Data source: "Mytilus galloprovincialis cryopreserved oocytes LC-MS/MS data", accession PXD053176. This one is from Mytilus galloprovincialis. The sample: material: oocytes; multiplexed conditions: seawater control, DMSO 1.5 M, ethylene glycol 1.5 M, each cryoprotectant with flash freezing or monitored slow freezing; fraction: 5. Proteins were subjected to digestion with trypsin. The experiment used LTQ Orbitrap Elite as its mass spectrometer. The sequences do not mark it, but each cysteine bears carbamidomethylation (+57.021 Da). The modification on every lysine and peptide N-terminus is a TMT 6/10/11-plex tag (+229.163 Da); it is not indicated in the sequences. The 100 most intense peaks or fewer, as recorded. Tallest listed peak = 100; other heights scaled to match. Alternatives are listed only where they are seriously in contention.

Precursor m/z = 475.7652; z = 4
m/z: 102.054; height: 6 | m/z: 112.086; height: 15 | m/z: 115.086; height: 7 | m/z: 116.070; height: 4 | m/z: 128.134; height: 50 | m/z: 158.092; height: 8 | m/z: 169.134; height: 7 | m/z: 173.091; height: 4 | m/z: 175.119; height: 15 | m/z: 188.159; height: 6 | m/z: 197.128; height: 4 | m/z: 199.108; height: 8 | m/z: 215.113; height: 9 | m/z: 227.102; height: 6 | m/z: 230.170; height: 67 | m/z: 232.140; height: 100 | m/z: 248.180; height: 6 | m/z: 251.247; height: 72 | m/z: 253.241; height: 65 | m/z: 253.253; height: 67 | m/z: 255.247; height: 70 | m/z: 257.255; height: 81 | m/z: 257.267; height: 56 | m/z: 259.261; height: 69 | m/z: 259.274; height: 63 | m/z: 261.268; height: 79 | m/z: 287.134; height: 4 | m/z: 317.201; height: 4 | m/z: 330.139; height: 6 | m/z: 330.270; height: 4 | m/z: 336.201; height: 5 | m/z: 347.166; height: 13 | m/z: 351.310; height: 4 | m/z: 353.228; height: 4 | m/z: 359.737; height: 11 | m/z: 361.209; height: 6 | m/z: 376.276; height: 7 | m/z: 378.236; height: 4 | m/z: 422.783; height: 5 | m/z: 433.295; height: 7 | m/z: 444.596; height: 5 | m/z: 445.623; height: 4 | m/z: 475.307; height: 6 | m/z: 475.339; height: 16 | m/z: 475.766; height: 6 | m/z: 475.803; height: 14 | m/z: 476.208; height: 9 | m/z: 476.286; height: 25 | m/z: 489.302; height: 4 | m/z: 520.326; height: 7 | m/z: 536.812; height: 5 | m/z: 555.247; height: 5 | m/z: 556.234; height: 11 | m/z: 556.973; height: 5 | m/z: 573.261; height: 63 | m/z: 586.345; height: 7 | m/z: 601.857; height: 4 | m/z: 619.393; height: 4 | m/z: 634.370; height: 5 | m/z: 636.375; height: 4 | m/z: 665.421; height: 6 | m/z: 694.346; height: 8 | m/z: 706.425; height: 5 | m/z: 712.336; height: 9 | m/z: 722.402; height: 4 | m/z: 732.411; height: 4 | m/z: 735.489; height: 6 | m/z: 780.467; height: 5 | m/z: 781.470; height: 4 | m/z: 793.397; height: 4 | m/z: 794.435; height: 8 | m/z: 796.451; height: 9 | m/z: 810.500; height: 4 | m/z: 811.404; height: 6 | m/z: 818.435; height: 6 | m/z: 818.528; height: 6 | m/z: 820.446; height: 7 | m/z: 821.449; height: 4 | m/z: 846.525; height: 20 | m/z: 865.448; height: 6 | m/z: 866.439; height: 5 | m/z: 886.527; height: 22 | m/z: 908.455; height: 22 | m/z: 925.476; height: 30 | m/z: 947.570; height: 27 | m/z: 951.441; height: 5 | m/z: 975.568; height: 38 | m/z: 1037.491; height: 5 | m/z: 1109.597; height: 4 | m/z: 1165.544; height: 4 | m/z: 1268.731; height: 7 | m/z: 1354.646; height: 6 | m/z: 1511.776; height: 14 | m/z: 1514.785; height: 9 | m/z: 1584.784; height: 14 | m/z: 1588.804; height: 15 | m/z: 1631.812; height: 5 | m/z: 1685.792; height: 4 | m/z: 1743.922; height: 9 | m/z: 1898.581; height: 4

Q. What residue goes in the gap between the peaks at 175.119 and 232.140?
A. Observed 57.021, residue mass 57.021, matched to glycine (G).

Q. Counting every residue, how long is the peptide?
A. Its length is 12 residues.

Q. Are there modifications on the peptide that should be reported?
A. None.

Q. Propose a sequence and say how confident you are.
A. {"MKQEPVRPEDGR": "99%"}

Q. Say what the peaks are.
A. 175.119 y1, 232.140 y2, 347.166 y3, 573.261 y5, 287.134 y5++, 925.476 y8, 361.209 b1, 359.737 b2++, 846.525 b3, 975.568 b4, 536.812 b5++, 586.345 b6++, 556.973 b10+++, 158.092 y1-NH3, 215.113 y2-NH3, 330.139 y3-NH3, 555.247 y5-H2O, 556.234 y5-NH3, 712.336 y6-NH3, 811.404 y7-NH3, 908.455 y8-NH3, 1037.491 y9-NH3, 1165.544 y10-NH3, 818.528 a3, 947.570 a4, 475.766 prec++++, 353.228 int PVR, 694.346 int PVRPED, 102.054 imm(E), 112.086 imm(R-NH3), 230.170 tag ion, 128.134 tag reporter